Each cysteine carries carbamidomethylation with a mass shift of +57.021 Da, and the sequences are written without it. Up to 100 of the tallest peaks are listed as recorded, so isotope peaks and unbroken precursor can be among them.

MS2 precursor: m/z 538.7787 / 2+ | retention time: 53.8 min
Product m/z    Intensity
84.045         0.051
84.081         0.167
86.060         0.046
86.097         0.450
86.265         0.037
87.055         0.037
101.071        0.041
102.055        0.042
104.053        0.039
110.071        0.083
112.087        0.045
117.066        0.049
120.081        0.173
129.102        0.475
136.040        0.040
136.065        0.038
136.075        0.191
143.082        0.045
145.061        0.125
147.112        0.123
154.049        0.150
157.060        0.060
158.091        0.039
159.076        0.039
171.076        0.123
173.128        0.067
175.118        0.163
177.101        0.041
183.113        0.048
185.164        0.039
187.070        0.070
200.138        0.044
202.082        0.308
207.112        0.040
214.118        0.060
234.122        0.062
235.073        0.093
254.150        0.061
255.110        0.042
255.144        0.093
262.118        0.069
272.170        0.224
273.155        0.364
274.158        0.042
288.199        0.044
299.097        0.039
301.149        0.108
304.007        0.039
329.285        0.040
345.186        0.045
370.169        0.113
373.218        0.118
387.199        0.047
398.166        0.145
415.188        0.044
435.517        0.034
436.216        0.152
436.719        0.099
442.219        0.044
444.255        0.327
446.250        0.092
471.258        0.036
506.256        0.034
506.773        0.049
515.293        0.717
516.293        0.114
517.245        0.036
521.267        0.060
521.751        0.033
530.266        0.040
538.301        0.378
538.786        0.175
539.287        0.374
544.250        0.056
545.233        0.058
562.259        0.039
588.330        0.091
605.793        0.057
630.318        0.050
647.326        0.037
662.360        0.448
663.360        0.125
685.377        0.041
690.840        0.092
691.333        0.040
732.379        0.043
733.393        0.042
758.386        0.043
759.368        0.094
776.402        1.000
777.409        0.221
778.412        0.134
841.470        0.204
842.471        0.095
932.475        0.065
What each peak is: immonium N 87.055; immonium R-NH3 112.087; a(2) 117.066; immonium F 120.081; int AA 143.082; b(2) 145.061; y(1)-NH3 158.091; y(1) 175.118; b(3) 202.082; int VN 214.118; int NF-CO 234.122; y(2)-NH3 255.144; int NF 262.118; y(2) 272.170; a(4) 273.155; a(4) iso1 274.158; b(4) 301.149; y(3) 373.218; a(5) 387.199; b(5)-NH3 398.166; b(5) 415.188; y(4) 444.255; y(5) 515.293; y(5) iso1 516.293; precursor-NH3++ 530.266; b(6)-H2O 544.250; b(6)-NH3 545.233; b(6) 562.259; y(6) 662.360; y(6) iso1 663.360; y(7)-H2O 758.386; y(7)-NH3 759.368; y(7) 776.402; y(7) iso1 777.409; y(7) iso2 778.412
Hits:
1. SGGVNFAATPR, 99%
Chemical formula: C46H73N15O15; Error: +1.7 ppm; Cleavages seen: 9 of 10; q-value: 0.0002; Protein: Large ribosomal subunit protein uL4 (rplD, A0A9E4T2C1); Measured neutral mass: 1075.543 Da; Order not shown by the fragments: S1-G2

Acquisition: Metaproteomic study of gill tissue from the lucinid clam Loripes orbiculatus collected in intertidal seagrass meadows at two sites, characterising the sulfur-oxidizing symbiont and a novel intracellular Shewanella symbiont. Twenty specimens (10 per site) were analysed. Conditions of this sample: organism: Loripes orbiculatus with symbionts (Candidatus Thiodiazotropha taylori, Shewanella sp.); material: gill tissue; setting: intertidal seagrass sediment. The protease used was trypsin. Mass spectrometer Q Exactive HF, fragmentation HCD.